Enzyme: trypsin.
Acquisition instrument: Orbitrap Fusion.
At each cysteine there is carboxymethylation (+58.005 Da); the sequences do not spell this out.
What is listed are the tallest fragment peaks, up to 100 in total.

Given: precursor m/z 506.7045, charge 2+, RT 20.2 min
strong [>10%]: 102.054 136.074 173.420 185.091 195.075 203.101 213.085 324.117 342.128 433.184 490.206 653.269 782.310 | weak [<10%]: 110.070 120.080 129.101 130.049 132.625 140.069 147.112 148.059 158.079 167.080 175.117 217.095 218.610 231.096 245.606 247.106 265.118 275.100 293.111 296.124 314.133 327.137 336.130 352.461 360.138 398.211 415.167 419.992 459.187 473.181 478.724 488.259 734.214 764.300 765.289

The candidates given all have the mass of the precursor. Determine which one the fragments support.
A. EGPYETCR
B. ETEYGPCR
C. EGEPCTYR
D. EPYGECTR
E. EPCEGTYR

B (ETEYGPCR). Match counts for b and y ions: 2 for A, 10 for B, 1 for C, 1 for D and 1 for E.

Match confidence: very strong
Peaks accounted for: 102.054 a1 | 136.074 Y immonium | 175.117 y1 | 203.101 a2 | 213.085 b2-H2O | 231.096 b2 | 245.606 y4^2 | 265.118 internal-EY-CO | 275.100 internal-EY-H2O | 293.111 internal-EY | 327.137 y5^2 | 336.130 y2 | 342.128 b3-H2O | 360.138 b3 | 433.184 y3 | 473.181 y4-NH3 | 490.206 y4 | 653.269 y5 | 764.300 y6-H2O | 765.289 y6-NH3 | 782.310 y6